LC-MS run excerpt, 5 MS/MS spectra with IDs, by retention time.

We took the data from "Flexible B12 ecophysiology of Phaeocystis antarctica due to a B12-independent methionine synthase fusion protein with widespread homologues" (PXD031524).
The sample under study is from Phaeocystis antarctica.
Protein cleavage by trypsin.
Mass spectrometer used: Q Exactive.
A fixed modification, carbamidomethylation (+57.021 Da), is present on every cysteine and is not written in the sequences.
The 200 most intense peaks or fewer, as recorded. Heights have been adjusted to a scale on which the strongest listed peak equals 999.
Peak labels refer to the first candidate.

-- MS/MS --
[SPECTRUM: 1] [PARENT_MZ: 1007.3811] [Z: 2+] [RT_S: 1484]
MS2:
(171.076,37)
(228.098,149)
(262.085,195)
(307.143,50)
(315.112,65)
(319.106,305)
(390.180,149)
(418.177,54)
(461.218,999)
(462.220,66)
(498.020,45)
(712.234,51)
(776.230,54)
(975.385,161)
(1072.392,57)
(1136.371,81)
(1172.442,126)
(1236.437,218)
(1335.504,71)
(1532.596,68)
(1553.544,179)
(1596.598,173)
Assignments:
ion	m/z
y2 +CK	307.143
y4 +PG	461.218
y8	975.385
y10 +TC	1236.437
y11 +V	1335.504
y13 +CT	1596.598
b2 +TC	262.085
b3 +G	319.106
b4 +V	418.177
b13	1553.544
y10-CH4SO	1172.442
y13-CH4SO	1532.596
a4	390.180
int PGC	315.112
y4 13C	462.220
Shortlist:
1) TCGVCTVTCM(ox)DHDPGCK (firm)
Mass error: -2.1 ppm; Share of listed intensity explained: 86%; Bonds covered: 8 of 16; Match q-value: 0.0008; Observed mass: 2012.748 Da

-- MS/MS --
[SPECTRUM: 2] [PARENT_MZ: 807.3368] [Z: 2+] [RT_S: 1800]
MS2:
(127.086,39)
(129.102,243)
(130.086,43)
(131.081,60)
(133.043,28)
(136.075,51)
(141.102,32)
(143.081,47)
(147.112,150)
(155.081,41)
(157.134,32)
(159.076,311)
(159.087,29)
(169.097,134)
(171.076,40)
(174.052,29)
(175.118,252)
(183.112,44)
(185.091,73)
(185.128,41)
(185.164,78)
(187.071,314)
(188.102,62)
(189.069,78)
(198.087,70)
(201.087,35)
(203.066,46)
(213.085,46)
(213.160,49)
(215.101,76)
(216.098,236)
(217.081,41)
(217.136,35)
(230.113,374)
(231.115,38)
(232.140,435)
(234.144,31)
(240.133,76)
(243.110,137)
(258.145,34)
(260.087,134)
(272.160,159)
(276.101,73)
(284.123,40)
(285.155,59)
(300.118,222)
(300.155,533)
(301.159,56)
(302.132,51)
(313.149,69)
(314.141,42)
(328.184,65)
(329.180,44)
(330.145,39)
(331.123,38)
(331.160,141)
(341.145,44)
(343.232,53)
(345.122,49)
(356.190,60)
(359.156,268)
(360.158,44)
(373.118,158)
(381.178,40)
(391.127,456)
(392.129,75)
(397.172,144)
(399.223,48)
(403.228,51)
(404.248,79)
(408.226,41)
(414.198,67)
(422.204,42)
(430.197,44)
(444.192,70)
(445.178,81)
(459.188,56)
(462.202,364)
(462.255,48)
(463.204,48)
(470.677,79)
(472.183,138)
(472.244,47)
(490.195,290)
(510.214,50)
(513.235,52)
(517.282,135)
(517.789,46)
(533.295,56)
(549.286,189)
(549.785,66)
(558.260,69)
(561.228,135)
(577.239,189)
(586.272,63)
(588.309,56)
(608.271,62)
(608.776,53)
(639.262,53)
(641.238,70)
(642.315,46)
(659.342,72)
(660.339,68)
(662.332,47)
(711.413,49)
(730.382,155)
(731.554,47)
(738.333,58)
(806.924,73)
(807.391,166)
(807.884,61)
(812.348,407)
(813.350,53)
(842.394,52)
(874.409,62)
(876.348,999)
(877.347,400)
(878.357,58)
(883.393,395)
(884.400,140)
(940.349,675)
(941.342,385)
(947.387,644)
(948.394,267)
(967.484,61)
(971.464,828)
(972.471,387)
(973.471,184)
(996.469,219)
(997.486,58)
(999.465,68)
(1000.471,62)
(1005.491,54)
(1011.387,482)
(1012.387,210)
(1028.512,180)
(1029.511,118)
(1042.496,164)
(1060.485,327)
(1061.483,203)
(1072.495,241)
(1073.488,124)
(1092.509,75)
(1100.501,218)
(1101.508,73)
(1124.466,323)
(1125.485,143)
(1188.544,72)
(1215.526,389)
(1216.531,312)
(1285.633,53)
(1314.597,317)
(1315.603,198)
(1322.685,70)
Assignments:
ion	m/z
y1 +R	175.118
y2 +G	232.140
y5 +M(ox)M(ox)D	641.238
y8 +PSD	940.349
y8++	470.677
y9 +A	1011.387
y10 +I	1124.466
b2 +MG	189.069
b3 +S	276.101
b4 +D	391.127
b5 +V	490.195
y5-CH4SO	577.239
y8-CH4SO	876.348
y9-CH4SO	947.387
b4-H2O	373.118
b5-H2O	472.183
a5	462.202
int GSD	260.087
int SDV-H2O	284.123
int PSD	300.118
int SDV	302.132
int DVI	328.184
int GSDV	359.156
int DVIA	399.223
int GSDV 13C	360.158
b4 13C	392.129
a5 13C	463.204
y8-CH4SO 13C	877.347
y8-CH4SO 13C2	878.357
y9-CH4SO 13C	948.394
y9 13C	1012.387
Shortlist:
1) MGSDVIAPSDM(ox)M(ox)DGR (firm)
Mass error: +3.7 ppm; Share of listed intensity explained: 35%; Bonds covered: 9 of 14; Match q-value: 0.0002; Observed mass: 1612.659 Da
Likely also present: SAAMCSQM(ox)AAANLDR (2+, m/z 806.85): b2 159.076, b3 230.113, y3 403.228, y5 588.309, y6 659.342, y7 730.382, y10 1092.509

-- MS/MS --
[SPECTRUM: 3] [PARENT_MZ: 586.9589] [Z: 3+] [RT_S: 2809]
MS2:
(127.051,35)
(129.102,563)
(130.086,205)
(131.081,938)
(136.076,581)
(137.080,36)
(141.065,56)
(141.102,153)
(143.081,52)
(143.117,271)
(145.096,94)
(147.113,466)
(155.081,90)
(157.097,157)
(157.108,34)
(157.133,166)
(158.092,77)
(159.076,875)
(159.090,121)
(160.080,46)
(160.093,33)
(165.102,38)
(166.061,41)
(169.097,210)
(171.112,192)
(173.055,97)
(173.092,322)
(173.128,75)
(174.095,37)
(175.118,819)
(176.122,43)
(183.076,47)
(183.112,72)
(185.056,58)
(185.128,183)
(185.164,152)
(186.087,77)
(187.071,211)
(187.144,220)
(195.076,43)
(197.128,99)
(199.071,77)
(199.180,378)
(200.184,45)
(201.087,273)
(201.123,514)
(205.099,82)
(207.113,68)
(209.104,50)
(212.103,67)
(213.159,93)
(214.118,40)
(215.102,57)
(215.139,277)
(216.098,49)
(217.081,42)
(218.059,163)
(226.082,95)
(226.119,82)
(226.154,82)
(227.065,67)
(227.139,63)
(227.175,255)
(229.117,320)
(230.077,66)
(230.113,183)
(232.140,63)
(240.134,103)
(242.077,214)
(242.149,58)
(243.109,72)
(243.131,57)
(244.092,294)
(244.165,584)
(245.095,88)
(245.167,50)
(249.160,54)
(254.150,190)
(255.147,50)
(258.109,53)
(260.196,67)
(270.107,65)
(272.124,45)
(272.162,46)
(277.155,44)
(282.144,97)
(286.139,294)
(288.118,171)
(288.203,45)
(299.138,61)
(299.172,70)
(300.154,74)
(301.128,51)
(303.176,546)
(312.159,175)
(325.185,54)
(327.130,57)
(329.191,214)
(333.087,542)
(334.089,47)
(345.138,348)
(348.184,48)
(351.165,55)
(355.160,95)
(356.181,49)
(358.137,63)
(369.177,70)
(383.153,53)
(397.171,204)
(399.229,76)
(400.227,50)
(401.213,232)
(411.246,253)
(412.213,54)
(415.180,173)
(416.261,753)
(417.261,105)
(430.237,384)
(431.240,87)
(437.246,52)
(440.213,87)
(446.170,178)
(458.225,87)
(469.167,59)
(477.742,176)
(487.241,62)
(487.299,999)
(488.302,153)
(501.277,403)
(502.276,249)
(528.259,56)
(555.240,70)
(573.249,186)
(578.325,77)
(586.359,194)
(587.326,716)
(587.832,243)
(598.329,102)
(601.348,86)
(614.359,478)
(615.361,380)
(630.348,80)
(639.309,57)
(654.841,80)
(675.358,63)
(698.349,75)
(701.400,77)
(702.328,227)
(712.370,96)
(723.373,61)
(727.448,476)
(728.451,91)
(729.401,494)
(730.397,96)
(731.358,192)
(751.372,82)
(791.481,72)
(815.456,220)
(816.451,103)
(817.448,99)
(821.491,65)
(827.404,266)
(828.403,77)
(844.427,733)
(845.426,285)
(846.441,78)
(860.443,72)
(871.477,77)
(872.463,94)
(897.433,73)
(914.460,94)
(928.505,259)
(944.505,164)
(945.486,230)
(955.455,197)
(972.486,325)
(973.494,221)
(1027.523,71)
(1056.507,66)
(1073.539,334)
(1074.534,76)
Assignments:
ion	m/z
y1 +R	175.118
y2 +Q	303.176
y3 +L	416.261
y4 +A	487.299
y6 +NQ	729.401
y7 +D	844.427
y8 +Q	972.486
y9 +T	1073.539
b2 +SA	159.076
b3 +E	288.118
b4 +G	345.138
b5 +I	458.225
b6 +D	573.249
y1-H2O	157.108
y1-NH3	158.092
y3-NH3	399.229
y5-NH3	598.329
y6-NH3	712.370
y7-NH3	827.404
y8-NH3	955.455
y8-H2O++	477.742
y9-NH3	1056.507
y9-H2O++	528.259
b2-H2O	141.065
b3-H2O	270.107
b4-H2O	327.130
b5-H2O	440.213
b6-H2O	555.240
b9-H2O	897.433
a2	131.081
int AEG	258.109
int EGI-H2O	282.144
int GID	286.139
int EGI	300.154
int QDN	358.137
int EGID	415.180
b2 13C	160.080
y1 13C	176.122
y3 13C	417.261
y4 13C	488.302
y6 13C	730.397
y7-NH3 13C	828.403
y7 13C	845.426
y8 13C	973.494
y9 13C	1074.534
Shortlist:
1) SAEGIDLTQDNQALQR (firm)
Mass error: +0.3 ppm; Share of listed intensity explained: 35%; Bonds covered: 13 of 15; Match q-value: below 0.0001; Observed mass: 1757.855 Da

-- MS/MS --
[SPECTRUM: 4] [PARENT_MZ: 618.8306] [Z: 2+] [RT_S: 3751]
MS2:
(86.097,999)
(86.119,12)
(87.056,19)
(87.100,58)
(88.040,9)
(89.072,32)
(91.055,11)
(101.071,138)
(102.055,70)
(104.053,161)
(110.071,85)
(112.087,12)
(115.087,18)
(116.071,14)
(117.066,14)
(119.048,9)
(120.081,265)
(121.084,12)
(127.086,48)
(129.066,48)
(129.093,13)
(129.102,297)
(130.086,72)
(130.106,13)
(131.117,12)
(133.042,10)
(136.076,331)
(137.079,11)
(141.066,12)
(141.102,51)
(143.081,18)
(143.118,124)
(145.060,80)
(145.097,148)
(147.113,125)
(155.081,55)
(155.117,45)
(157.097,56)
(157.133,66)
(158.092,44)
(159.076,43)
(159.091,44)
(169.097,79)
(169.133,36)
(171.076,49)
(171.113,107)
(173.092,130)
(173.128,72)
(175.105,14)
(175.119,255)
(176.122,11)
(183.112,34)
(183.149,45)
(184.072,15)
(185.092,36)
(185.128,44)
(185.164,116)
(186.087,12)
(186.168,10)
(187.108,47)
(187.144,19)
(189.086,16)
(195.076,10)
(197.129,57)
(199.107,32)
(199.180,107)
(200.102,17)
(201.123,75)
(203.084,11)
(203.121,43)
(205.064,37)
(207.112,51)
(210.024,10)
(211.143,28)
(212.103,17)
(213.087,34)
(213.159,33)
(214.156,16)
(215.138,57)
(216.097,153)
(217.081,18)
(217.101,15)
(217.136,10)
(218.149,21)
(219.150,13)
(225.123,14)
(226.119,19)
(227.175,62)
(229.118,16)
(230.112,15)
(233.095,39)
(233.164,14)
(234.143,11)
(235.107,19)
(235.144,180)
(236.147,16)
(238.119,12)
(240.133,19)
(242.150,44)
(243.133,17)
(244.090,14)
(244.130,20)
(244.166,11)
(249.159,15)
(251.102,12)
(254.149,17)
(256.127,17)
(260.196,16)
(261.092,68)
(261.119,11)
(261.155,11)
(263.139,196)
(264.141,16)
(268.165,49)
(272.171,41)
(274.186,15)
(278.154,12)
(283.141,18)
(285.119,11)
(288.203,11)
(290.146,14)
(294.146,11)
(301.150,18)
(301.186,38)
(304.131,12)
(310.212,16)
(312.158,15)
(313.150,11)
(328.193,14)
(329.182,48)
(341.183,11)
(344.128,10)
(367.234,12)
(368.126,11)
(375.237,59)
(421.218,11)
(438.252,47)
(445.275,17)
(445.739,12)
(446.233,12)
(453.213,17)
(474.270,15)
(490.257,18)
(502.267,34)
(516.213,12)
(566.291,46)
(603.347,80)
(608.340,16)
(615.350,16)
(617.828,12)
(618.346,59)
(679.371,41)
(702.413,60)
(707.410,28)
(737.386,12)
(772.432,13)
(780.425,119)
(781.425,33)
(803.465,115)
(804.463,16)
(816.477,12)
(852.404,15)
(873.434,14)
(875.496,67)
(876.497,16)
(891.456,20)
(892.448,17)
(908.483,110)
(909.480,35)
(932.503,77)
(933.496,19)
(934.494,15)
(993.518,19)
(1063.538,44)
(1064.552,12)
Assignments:
ion	m/z
y1 +R	175.119
y2 +D	290.146
y3 +Y	453.213
y4 +L	566.291
y5 +I	679.371
y6 +T	780.425
y7 +Q	908.483
b2 +SG	145.060
b3 +A	216.097
b4 +I	329.182
y1-NH3	158.092
y7-NH3	891.456
y7-H2O++	445.739
y7-NH3++	446.233
a2	117.066
a4	301.186
int GAI	242.150
imm(L/I)	86.097
imm(D)	88.040
imm(Q)	101.071
imm(R-NH3)	112.087
imm(Y)	136.076
imm(L/I) 13C	87.100
imm(Y) 13C	137.079
y1 13C	176.122
b3 13C	217.101
y6 13C	781.425
y7 13C	909.480
Shortlist:
1) SGAIQTILYDR (firm)
Mass error: -3.5 ppm; Share of listed intensity explained: 32%; Bonds covered: 9 of 10; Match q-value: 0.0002; Observed mass: 1235.647 Da

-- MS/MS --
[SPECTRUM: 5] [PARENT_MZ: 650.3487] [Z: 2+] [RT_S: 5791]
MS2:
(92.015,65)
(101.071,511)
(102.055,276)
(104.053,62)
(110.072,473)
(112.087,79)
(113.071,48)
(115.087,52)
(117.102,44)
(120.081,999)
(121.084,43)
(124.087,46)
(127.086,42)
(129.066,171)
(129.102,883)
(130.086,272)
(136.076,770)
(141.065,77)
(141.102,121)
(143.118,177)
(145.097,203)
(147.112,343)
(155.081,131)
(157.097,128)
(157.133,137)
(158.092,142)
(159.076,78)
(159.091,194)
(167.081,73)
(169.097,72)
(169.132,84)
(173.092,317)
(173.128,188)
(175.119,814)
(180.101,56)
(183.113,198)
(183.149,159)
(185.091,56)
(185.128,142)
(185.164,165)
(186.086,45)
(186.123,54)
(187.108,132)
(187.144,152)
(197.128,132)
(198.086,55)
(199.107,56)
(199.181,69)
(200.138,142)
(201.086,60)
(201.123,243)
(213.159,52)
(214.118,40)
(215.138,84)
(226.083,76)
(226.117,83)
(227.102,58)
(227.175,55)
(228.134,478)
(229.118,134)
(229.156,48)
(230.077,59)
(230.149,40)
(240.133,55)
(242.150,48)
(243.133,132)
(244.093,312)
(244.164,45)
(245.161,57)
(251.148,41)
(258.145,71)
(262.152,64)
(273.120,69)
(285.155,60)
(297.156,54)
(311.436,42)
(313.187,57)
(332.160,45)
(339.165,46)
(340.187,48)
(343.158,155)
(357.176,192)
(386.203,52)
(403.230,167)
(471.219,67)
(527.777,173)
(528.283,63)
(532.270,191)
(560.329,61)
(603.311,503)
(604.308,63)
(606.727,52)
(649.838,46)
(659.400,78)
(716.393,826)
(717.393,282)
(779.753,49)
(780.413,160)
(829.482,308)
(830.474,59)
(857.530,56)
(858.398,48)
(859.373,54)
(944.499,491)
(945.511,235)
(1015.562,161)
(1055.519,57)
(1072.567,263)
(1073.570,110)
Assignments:
ion	m/z
y1 +R	175.119
y3 +LD	403.230
y4 +E	532.270
y5 +A	603.311
y6 +L	716.393
y7 +I	829.482
y8 +D	944.499
y9 +Q	1072.567
b2 +AG	129.066
b3 +V	228.134
b5 +QD	471.219
y1-NH3	158.092
y2-NH3	273.120
y3-NH3	386.203
y9-H2O++	527.777
b4-NH3	339.165
a2	101.071
a3	200.138
int GVQ	285.155
int VQD	343.158
int QDI	357.176
imm(E)	102.055
imm(R-NH3)	112.087
y9-H2O++ 13C	528.283
y6 13C	717.393
y9 13C	1073.570
Shortlist:
1) AGVQDILAELDR (firm)
Mass error: -0.1 ppm; Share of listed intensity explained: 38%; Bonds covered: 9 of 11; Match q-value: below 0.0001; Observed mass: 1298.683 Da